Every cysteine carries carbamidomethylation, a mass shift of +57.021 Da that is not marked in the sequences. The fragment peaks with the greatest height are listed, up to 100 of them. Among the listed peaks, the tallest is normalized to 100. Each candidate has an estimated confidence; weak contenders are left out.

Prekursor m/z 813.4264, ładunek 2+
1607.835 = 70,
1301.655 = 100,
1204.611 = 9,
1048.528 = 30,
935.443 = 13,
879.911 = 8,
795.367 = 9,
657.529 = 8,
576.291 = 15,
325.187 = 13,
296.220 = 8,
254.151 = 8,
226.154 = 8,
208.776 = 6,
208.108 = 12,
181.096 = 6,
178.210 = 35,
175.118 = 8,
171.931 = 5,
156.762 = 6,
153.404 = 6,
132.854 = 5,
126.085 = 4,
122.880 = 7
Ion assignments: 175.118 (y1) | 208.108 (b2-H2O) | 254.151 (int VPG) | 325.187 (b3) | 576.291 (y4) | 935.443 (y7) | 1048.528 (y8) | 1204.611 (y10) | 1301.655 (y11)
Sequences that fit: {"QPVPGVLLMDYHTR": "90%"}
Mods: none; Formula: C73H116N20O20S; Monoisotopic mass: 1624.8395 Da; Source protein: Double-stranded RNA-binding protein Staufen homolog 2 (LOC113496517, A0A7E5VTG6); Residues: 644-657; Precursor neutral mass: 1624.838 Da; Residues whose order the peaks leave open: Q1-V3, G5-V6, L8-D10, Y11-T13

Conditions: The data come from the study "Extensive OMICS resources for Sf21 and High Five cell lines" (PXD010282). The study's record names Spodoptera frugiperda and Trichoplusia ni. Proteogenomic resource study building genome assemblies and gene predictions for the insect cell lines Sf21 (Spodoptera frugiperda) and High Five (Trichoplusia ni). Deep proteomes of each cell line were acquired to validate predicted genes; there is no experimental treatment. Sample details: strain: High Five; material: cells; extract: tryptic peptides, high pH reversed-phase prefractionated; method: MaxQuant Andromeda peak list, HCD FTMS. Digest: trypsin. Fragment m/z values are singly charged equivalents where a charge could be assigned, and as recorded otherwise.